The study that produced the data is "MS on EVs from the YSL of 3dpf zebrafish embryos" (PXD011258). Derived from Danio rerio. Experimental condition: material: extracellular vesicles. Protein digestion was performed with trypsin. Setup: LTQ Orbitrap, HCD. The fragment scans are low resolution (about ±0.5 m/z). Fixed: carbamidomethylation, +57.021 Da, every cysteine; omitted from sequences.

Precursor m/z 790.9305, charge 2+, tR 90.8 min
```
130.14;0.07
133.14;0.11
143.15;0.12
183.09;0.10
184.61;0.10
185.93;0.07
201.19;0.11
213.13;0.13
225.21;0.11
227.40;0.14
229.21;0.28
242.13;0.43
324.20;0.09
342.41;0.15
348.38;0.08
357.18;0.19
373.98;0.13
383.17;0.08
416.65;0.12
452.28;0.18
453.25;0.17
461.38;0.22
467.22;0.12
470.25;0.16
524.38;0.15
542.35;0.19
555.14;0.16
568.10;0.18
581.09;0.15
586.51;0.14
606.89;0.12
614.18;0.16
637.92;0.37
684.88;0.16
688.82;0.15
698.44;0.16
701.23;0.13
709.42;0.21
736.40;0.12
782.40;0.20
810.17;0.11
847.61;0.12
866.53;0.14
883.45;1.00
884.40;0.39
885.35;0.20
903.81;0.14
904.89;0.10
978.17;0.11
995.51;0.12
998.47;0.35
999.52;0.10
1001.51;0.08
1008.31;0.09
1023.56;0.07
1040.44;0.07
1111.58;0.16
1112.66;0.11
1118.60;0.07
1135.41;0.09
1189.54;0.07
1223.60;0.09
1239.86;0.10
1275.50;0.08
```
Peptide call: EVLQLDPPEVLNSK
Assignment confidence: 0.99
Close rivals: -
Modifications: none
Elemental formula: C70H117N17O24
Mass error: +0.4 ppm
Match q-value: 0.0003
Source protein: Inactive dipeptidyl peptidase 10 isoform X2 (dpp10, A0AC58GIC8)
Residues: 166-179
Taxon: Danio rerio
Ion assignments:
```
130.14;0.07 <y1-NH3>
133.14;0.11 <?>
143.15;0.12 <?>
183.09;0.10 <?>
184.61;0.10 <?>
185.93;0.07 <?>
201.19;0.11 <a2>
213.13;0.13 <?>
225.21;0.11 <?>
227.40;0.14 <?>
229.21;0.28 <b2>
242.13;0.43 <?>
324.20;0.09 <b3-H2O>
342.41;0.15 <b3>
348.38;0.08 <y3>
357.18;0.19 <?>
373.98;0.13 <?>
383.17;0.08 <?>
416.65;0.12 <?>
452.28;0.18 <b4-H2O>
453.25;0.17 <?>
461.38;0.22 <y4>
467.22;0.12 <?>
470.25;0.16 <b4>
524.38;0.15 <?>
542.35;0.19 <y5-H2O>
555.14;0.16 <?>
568.10;0.18 <?>
581.09;0.15 <?>
586.51;0.14 <?>
606.89;0.12 <?>
614.18;0.16 <?>
637.92;0.37 <?>
684.88;0.16 <?>
688.82;0.15 <?>
698.44;0.16 <b6>
701.23;0.13 <?>
709.42;0.21 <?>
736.40;0.12 <?>
782.40;0.20 <?>
810.17;0.11 <?>
847.61;0.12 <?>
866.53;0.14 <y8-NH3>
883.45;1.00 <y8>
884.40;0.39 <y8 isotope>
885.35;0.20 <?>
903.81;0.14 <?>
904.89;0.10 <?>
978.17;0.11 <?>
995.51;0.12 <?>
998.47;0.35 <y9>
999.52;0.10 <y9 isotope>
1001.51;0.08 <?>
1008.31;0.09 <?>
1023.56;0.07 <?>
1040.44;0.07 <?>
1111.58;0.16 <y10>
1112.66;0.11 <y10 isotope>
1118.60;0.07 <?>
1135.41;0.09 <?>
1189.54;0.07 <?>
1223.60;0.09 <?>
1239.86;0.10 <y11>
1275.50;0.08 <?>
```